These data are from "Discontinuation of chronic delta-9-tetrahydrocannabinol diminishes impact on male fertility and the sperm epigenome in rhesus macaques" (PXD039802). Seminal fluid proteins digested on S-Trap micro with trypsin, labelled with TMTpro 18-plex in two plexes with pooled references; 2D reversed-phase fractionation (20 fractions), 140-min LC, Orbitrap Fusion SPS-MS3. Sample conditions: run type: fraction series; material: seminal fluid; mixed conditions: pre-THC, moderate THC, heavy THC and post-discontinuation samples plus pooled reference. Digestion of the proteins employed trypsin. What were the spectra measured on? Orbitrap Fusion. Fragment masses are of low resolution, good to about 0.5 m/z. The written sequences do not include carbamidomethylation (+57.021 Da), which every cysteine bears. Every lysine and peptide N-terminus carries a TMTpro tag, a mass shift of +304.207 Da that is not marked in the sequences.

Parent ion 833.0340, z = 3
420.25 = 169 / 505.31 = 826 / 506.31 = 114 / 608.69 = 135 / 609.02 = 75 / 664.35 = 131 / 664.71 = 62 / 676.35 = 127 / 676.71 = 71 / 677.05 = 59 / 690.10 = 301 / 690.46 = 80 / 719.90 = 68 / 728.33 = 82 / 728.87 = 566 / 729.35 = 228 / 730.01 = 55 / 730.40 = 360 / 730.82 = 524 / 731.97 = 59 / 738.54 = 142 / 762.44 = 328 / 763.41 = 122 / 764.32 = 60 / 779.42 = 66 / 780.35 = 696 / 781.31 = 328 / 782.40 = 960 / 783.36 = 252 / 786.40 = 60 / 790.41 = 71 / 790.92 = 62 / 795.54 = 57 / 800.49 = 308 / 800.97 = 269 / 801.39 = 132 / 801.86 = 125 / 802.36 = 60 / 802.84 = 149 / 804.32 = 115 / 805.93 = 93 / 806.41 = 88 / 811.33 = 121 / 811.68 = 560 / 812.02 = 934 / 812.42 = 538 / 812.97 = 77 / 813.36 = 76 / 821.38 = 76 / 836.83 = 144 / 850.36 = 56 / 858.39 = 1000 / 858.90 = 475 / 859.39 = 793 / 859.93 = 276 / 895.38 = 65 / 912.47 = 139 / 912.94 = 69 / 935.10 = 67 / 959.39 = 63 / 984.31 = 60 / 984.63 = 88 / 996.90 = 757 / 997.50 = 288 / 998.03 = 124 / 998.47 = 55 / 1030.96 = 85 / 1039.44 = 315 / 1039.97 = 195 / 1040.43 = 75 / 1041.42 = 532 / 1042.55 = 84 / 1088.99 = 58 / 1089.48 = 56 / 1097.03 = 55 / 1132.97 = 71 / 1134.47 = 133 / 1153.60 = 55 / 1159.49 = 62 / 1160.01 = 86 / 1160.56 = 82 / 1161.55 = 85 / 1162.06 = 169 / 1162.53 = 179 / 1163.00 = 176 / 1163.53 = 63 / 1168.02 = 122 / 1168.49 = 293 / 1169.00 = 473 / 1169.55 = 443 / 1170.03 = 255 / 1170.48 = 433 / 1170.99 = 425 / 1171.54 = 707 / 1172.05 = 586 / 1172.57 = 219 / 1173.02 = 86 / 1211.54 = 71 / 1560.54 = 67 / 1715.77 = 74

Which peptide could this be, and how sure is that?
  DCSDGSDEKDCDCGLR (prob. 0.99)

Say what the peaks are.
420.25 is b1 | 505.31 is y4 | 506.31 is y4 13C | 664.35 is y8^2 | 719.90 is y9-H2O^2 | 728.87 is y9^2 | 780.35 is y6 | 781.31 is y6 13C | 782.40 is b4 | 783.36 is b4 13C | 786.40 is y10^2 | 858.39 is y12^2 | 895.38 is y7 | 959.39 is y14^2 | 996.90 is b12^2 | 1039.44 is y15^2 | 1041.42 is b7 | 1042.55 is b7 13C | 1162.06 is b15^2 | 1715.77 is y12

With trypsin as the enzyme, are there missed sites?
Cleavage did not occur after K9; the total is 1.

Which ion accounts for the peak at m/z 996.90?
m/z 996.90 is identified as b12^2, representing the first 12 residues (DCSDGSDEKDCD), charge 2+.

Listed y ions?
y4, y6, y7, y8, y9, y10, y12, y14 and y15.